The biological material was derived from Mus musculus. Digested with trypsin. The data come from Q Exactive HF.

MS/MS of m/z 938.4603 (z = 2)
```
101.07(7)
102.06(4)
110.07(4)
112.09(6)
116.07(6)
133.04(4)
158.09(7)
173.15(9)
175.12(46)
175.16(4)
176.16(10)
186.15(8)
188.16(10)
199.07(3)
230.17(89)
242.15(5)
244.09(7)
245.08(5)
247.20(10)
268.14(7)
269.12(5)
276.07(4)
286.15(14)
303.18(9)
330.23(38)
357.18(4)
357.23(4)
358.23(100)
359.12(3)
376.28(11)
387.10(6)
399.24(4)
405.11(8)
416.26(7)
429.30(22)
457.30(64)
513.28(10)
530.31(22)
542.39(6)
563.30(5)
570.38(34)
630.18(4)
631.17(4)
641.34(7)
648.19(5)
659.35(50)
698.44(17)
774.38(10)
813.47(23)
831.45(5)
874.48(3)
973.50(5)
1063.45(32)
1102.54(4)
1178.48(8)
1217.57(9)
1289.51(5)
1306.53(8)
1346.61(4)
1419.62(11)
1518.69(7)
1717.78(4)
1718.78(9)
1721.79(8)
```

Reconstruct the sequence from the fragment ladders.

The precursor appears at m/z 938.4603 with charge 2+; its neutral mass is 1874.906 Da.

y ions read from the C-terminal end; the starting point is water plus a proton (19.018):
y1 175.12: +156.10 = R
y2 303.18: +128.06 = Q
y3 416.26: +113.08 = L/I
y4 530.31: +114.05 = N
y5 659.35: +129.04 = E
y6 774.38: +115.03 = D
y8 1063.45: +289.07 = a gap that fits C(+57.02) + E (order open)
y9 1178.48: +115.03 = D
y10 1306.53: +128.05 = Q
y11 1419.62: +113.09 = L/I
y12 1518.69: +99.07 = V
Delta (MH+ - last y): 357.22 = Q with the terminal +229.16

b ions in order from the N-terminus, measured from a proton (1.007):
b1 358.23: +357.22 = Q with the terminal +229.16
b2 457.30: +99.07 = V
b3 570.38: +113.08 = L/I
b4 698.44: +128.06 = Q
b5 813.47: +115.03 = D
b6 973.50: +160.03 = C(+57.02)
b7 1102.54: +129.04 = E
b8 1217.57: +115.03 = D
b9 1346.61: +129.04 = E

[TMT6plex]-QVIQDC[Carbamidomethyl]EDENIQR, calculated mass 1874.900 Da, is the peptide that was matched. The masses do not tell L from I, so that choice is not read from the ladders.

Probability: 99%
Fragment ions: 175.12 (y1+) | 303.18 (y2+) | 416.26 (y3+) | 530.31 (y4+) | 659.35 (y5+) | 774.38 (y6+) | 1063.45 (y8+) | 1178.48 (y9+) | 1306.53 (y10+) | 1419.62 (y11+) | 1518.69 (y12+) | 358.23 (b1+) | 457.30 (b2+) | 570.38 (b3+) | 698.44 (b4+) | 813.47 (b5+) | 973.50 (b6+) | 1102.54 (b7+) | 1217.57 (b8+) | 1346.61 (b9+) | 158.09 (y1-NH3+) | 286.15 (y2-NH3+) | 399.24 (y3-NH3+) | 513.28 (y4-NH3+) | 641.34 (y5-H2O+) | 1289.51 (y10-NH3+) | 330.23 (a1+) | 429.30 (a2+) | 542.39 (a3+) | 242.15 (int IQ) | 244.09 (int QD) | 245.08 (int ED) | 276.07 (int DC[Carbamidomethyl]) | 357.18 (int IQD) | 359.12 (int DEN) | 387.10 (int DC[Carbamidomethyl]E-H2O) | 405.11 (int DC[Carbamidomethyl]E) | 101.07 (imm Q) | 102.06 (imm E) | 112.09 (imm R-NH3) | 133.04 (imm C(cam)) | 230.17 (tag ion)